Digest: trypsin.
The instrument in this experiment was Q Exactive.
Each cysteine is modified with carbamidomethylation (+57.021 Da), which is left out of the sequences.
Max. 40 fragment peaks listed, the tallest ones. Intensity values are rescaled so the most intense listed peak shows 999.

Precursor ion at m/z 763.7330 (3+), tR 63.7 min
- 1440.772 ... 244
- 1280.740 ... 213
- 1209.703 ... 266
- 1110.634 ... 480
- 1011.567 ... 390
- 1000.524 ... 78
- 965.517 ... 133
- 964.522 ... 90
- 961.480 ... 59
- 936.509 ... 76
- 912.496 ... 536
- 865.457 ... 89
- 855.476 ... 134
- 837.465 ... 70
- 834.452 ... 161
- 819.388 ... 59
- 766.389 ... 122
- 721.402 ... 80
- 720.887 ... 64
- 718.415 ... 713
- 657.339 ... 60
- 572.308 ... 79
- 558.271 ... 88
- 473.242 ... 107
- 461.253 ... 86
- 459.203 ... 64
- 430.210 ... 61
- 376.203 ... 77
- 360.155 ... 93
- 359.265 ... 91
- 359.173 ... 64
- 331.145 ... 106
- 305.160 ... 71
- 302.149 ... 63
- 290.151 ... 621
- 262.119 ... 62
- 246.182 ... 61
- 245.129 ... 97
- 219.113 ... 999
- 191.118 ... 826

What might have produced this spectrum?
AFAAGGFGGLCAVVVGHPFDLVK
Confidence: 99%
Competing matches: none

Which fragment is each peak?
191.118 a2; 219.113 b2; 245.129 int. PF; 246.182 y2; 262.119 int. GGF; 290.151 b3; 331.145 int. GLC; 359.265 y3; 360.155 int. PFD; 430.210 int. CAVV; 473.242 int. PFDL; 572.308 int. PFDLV; 718.415 y6; 720.887 y13^2+; 834.452 y16^2+; 837.465 y7-H2O; 855.476 y7; 912.496 y8; 1000.524 y20^2+; 1011.567 y9; 1110.634 y10; 1209.703 y11; 1280.740 y12; 1440.772 y13